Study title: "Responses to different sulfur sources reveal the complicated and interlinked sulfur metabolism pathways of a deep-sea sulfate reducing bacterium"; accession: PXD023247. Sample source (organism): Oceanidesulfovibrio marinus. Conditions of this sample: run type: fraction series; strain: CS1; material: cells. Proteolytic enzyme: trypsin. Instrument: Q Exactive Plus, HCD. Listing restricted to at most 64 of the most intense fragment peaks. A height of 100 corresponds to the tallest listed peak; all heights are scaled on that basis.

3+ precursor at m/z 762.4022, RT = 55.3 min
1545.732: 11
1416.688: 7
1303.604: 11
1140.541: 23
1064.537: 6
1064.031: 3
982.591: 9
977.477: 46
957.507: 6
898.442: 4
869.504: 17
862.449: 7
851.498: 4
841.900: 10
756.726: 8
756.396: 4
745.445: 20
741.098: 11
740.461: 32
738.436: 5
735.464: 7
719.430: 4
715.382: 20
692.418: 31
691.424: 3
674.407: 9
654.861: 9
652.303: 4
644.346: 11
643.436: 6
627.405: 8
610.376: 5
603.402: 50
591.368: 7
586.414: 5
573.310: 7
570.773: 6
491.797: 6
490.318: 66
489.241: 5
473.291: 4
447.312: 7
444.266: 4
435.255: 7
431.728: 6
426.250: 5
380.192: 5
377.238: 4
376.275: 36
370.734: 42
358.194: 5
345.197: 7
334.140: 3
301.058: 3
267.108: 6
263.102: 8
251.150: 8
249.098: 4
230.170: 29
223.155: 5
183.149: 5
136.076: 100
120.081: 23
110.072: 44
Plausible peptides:
  [TMT6plex]-DVEAAFDYYLEHLNK[TMT6plex], probability 99%
Elemental formula: C100[13C]8H159N21[15N]2O31; Calculated monoisotopic mass: 2284.1781 Da; Error: +2.9 ppm; Explained intensity: 80%; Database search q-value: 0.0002; Neutral mass: 2284.185 Da; Order not fixed by the main ion series: none
Fragment ions:
110.072  Imm-H
120.081  Imm-F
136.076  Imm-Y
223.155  int HL-CO
230.170  tag ion
249.098  int EH-H2O
251.150  int HL
263.102  int FD
267.108  int EH
334.140  int AFD
345.197  b1
370.734  y4^2+
376.275  y1
380.192  int LEH
426.250  b2-H2O
435.255  y5^2+
444.266  b2
473.291  y2-NH3
490.318  y2
491.797  y6^2+
573.310  b3
603.402  y3
644.346  b4
654.861  y8^2+
715.382  b5
740.461  y4
756.396  precursor-H2O^3+
756.726  precursor-NH3^3+
841.900  b12^2+
851.498  y5-H2O
862.449  b6
869.504  y5
898.442  b13^2+
977.477  b7
982.591  y6
1140.541  b8
1303.604  b9
1416.688  b10
1545.732  b11